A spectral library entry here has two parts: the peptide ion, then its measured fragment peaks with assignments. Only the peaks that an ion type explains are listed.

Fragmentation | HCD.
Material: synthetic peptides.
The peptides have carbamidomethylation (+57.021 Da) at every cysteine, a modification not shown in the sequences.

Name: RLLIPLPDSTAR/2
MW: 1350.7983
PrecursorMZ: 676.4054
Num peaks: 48
112.09 10 Imm-R-NH3
157.11 16 y1-H2O
158.09 8 y1-NH3
175.12 42 y1
183.15 11 int(IP-CO)
211.14 16 int(IP)
213.09 9 int(PD)
227.18 4 int(LL)
229.13 9 y2-NH3
242.20 5 a2
246.16 6 y2
253.17 21 b2-NH3
270.19 4 b2
282.11 6 int(PDS-H2O)
300.12 7 int(PDS)
324.23 10 int(LIP)
330.18 3 y3-NH3
355.28 6 a3
365.26 4 b3-H2O
366.25 24 b3-NH3
383.28 11 b3
416.22 5 y4-H2O
417.21 5 y4-NH3
423.22 4 int(PLPD)
434.24 100 y4
468.37 23 a4
479.33 13 b4-NH3
496.36 30 b4
629.29 13 y6-NH3
646.31 15 y6
667.40 11 precursor-H2O 2+
667.90 58 precursor-NH3 2+
678.50 21 a6
689.47 7 b6-NH3
706.50 38 b6
759.40 3 y7
839.43 6 y8-NH3
856.45 62 y8
901.55 8 b8-NH3
918.58 47 b8
969.54 10 y9
1005.61 3 b9
1078.66 5 a10
1082.62 13 y10
1106.66 3 b10
1149.70 11 a11
1177.69 5 b11
1195.71 17 y11
Est. probability: 99%

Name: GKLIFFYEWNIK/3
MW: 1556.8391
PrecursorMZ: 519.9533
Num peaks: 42
120.08 100 Imm-F
129.10 15 y1-H2O
130.09 4 y1-NH3
136.08 85 Imm-Y
147.11 9 y1
159.09 7 Imm-W
186.12 11 b2
199.18 5 int(LI-CO)
227.18 7 int(LI)
233.16 9 int(IF-CO)
260.20 12 y2
261.16 5 int(IF)
265.12 8 int(YE-CO)
267.15 10 int(FF-CO)
281.20 10 b3-H2O
293.11 10 int(YE)
295.14 6 int(FF)
298.12 6 int(EW-H2O)
299.21 8 b3
301.13 12 int(WN)
316.13 5 int(EW)
357.21 8 y3-NH3
374.24 22 y3
384.30 7 a4
412.16 11 int(EWN-H2O)
412.29 17 b4
414.21 4 int(WNI)
426.72 4 y6 2+
430.17 12 int(EWN)
502.34 4 int(KLIF)
531.37 13 a5
541.35 4 b5-H2O
559.36 32 b5
560.32 53 y4
593.23 8 int(YEWN)
671.35 14 y5-H2O
678.44 6 a6
689.36 61 y5
706.43 25 b6
852.42 45 y6
869.49 4 b7
999.50 7 y7
Est. probability: 99%